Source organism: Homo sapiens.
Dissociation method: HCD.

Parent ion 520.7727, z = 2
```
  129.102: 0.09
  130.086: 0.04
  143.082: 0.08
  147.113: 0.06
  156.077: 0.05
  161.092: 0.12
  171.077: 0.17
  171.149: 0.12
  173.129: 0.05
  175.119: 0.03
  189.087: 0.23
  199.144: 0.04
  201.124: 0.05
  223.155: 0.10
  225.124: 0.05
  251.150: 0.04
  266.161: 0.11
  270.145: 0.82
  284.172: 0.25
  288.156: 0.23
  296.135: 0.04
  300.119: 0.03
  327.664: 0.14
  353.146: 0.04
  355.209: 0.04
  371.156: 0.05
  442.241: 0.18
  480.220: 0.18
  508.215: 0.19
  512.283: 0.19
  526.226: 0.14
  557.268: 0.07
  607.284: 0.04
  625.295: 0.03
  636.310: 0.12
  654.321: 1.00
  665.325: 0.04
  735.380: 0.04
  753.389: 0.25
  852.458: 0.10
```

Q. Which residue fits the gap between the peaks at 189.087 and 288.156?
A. The residue mass of valine (V) is 99.068, which matches the gap of 99.069.

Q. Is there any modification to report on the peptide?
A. No.

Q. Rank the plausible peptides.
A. STVVPDSAHK (0.99)

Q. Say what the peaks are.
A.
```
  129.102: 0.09 y1-18
  130.086: 0.04 y1-17
  143.082: 0.08 ?
  147.113: 0.06 y1
  156.077: 0.05 ?
  161.092: 0.12 a2
  171.077: 0.17 b2-18
  171.149: 0.12 int(VV-28)
  173.129: 0.05 int(TV-28)
  175.119: 0.03 ?
  189.087: 0.23 b2
  199.144: 0.04 int(VV)
  201.124: 0.05 int(TV)
  223.155: 0.10 ?
  225.124: 0.05 ?
  251.150: 0.04 ?
  266.161: 0.11 y2-18
  270.145: 0.82 b3-18
  284.172: 0.25 y2
  288.156: 0.23 b3
  296.135: 0.04 int(SAH)
  300.119: 0.03 int(PDS)
  327.664: 0.14 y6^2
  353.146: 0.04 ?
  355.209: 0.04 y3
  371.156: 0.05 int(PDSA)
  442.241: 0.18 y4
  480.220: 0.18 ?
  508.215: 0.19 int(PDSAH)
  512.283: 0.19 ?
  526.226: 0.14 ?
  557.268: 0.07 y5
  607.284: 0.04 ?
  625.295: 0.03 ?
  636.310: 0.12 y6-18
  654.321: 1.00 y6
  665.325: 0.04 ?
  735.380: 0.04 y7-18
  753.389: 0.25 y7
  852.458: 0.10 y8
```

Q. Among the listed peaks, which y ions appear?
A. y1, y2, y3, y4, y5, y6, y7 and y8.